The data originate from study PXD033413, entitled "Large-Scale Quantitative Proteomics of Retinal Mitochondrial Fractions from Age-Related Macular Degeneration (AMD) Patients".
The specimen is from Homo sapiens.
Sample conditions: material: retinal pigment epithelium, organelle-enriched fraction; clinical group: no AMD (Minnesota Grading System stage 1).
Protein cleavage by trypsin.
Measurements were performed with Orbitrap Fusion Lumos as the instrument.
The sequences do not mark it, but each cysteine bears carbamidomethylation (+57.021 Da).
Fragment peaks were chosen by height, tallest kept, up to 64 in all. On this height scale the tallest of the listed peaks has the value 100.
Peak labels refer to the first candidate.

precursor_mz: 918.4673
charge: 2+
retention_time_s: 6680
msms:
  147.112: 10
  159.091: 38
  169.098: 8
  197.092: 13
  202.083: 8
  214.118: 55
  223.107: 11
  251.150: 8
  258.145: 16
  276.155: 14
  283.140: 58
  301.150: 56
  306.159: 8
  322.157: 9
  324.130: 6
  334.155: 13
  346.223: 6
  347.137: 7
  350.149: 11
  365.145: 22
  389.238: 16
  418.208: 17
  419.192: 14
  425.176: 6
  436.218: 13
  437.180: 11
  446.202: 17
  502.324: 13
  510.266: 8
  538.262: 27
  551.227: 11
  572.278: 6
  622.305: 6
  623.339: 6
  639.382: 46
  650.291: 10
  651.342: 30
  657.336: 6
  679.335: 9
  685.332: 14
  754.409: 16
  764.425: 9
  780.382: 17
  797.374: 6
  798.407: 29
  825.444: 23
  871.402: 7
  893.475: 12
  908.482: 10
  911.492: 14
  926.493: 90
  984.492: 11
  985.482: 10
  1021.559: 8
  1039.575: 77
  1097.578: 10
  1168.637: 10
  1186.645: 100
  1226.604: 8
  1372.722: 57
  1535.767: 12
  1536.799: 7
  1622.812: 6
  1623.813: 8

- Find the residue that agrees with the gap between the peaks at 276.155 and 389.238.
  Subtraction gives 113.083, which matches the residue mass of leucine or isoleucine (L/I) (113.084).

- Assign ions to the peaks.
  y1 at 147.112, y2 at 276.155, y3 at 389.238, y4 at 502.324, y5 at 639.382, y6 at 754.409, y7 at 825.444, y8 at 926.493, y9 at 1039.575, y10 at 1186.645, y11 at 1372.722, y12 at 1535.767, y13 at 1622.812, b2 at 214.118, b3 at 301.150, b5 at 650.291, y2-H2O at 258.145, y8-H2O at 908.482, y9-H2O at 1021.559, y10-H2O at 1168.637, b2-NH3 at 197.092, b3-H2O at 283.140, b4-H2O at 446.202, internal NS at 202.083, internal HL at 251.150, internal WF-CO at 306.159, internal YW-CO at 322.157, internal ADH at 324.130, internal WF at 334.155, internal NSY-H2O at 347.137, internal YW at 350.149, internal NSY at 365.145, internal TADH at 425.176, internal SYW at 437.180, internal NSYW at 551.227, imm(W) at 159.091, y13 M+1 at 1623.813

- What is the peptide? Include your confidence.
  1. VNSYWFITADHLIEK | 0.99

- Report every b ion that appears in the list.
  b2, b3 and b5.